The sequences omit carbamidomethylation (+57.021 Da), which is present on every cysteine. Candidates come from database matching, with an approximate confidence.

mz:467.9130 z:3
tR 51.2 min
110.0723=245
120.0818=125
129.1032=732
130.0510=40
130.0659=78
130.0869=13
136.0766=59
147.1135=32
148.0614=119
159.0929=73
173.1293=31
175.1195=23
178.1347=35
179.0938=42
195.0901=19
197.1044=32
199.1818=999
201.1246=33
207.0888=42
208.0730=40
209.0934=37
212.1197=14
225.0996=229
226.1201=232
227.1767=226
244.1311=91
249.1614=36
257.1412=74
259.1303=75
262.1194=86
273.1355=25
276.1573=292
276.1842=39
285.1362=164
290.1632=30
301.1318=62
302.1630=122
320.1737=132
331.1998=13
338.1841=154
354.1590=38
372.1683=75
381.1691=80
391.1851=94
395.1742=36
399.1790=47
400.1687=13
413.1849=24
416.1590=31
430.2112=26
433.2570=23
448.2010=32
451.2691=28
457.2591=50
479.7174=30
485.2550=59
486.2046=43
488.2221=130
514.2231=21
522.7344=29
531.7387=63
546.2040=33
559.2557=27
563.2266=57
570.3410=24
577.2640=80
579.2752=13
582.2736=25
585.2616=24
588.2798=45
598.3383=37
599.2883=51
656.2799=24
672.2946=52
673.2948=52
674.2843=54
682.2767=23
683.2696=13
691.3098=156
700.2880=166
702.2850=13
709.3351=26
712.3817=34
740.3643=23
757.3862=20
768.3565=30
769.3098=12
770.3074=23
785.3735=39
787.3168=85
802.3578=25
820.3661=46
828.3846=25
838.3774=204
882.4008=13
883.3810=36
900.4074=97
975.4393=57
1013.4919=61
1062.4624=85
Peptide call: ILLSHFNWDKE (0.99)
Molecular formula: C66H96N16O18
Backbone bonds with an ion: 9 of 10
From protein: E3 ubiquitin-protein ligase ARIH1 (ARIH1, Q9Y4X5)
Protein positions: 133-143
Organism: Homo sapiens
Precursor neutral mass: 1400.717 Da
Order taken from the database: none
Peak assignments:
H immonium 110.0723
F immonium 120.0818
y1-H2O 130.0510
y1 148.0614
W immonium 159.0929
internal-LS-CO 173.1293
internal-SH-CO 197.1044
a2 199.1818
internal-LS 201.1246
internal-SH-H2O 207.0888
internal-SH 225.0996
b2 227.1767
internal-DK 244.1311
internal-HF-CO 257.1412
y2-NH3 259.1303
internal-FN 262.1194
internal-NW-CO 273.1355
y2 276.1573
internal-HF 285.1362
internal-NW 301.1318
internal-LSH-H2O 320.1737
internal-LSH 338.1841
internal-SHF-H2O 354.1590
internal-SHF 372.1683
y3 391.1851
internal-HFN 399.1790
internal-NWD 416.1590
internal-WDK 430.2112
internal-FNW 448.2010
internal-LLSH 451.2691
internal-LSHF 485.2550
y7^2+ 488.2221
y8-H2O^2+ 522.7344
y8^2+ 531.7387
y4-H2O 559.2557
internal-FNWD 563.2266
y4 577.2640
y9-H2O^2+ 579.2752
internal-HFNW 585.2616
y9^2+ 588.2798
y5-H2O 673.2948
y5-NH3 674.2843
y5 691.3098
y6-H2O 820.3661
y6 838.3774
y7 975.4393
y8 1062.4624

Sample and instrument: The sample was taken from Homo sapiens. The fragments were produced by HCD.